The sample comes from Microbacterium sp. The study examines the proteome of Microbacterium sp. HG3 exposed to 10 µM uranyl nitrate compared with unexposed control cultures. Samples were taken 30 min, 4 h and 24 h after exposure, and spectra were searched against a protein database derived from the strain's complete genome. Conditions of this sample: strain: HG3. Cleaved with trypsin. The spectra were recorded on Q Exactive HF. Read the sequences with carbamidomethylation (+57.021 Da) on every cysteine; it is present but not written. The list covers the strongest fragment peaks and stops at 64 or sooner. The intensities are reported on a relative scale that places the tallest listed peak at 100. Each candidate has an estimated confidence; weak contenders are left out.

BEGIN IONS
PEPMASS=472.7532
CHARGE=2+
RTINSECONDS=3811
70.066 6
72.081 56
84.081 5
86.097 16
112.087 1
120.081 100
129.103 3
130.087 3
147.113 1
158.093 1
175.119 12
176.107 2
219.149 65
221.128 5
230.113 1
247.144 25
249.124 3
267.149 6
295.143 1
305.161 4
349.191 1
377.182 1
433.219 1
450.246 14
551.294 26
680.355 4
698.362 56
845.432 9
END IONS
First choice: VFFTGAFR (prob. 99%)
Mods: none
Molecular formula: C47H65N11O10
Calculated monoisotopic mass: 943.4916 Da
Bonds covered: 5 of 7
Annotated peaks:
V immonium: 72.08
R-NH3 immonium: 112.09
F immonium: 120.08
y1-NH3: 158.09
y1: 175.12
a2: 219.15
internal-FT-CO: 221.13
internal-TGA: 230.11
b2: 247.14
internal-FT: 249.12
y5-H2O++: 267.15
internal-FF: 295.14
y2-NH3: 305.16
internal-FTGA: 377.18
y4-NH3: 433.22
y4: 450.25
y5: 551.29
y6-H2O: 680.36
y6: 698.36
y7: 845.43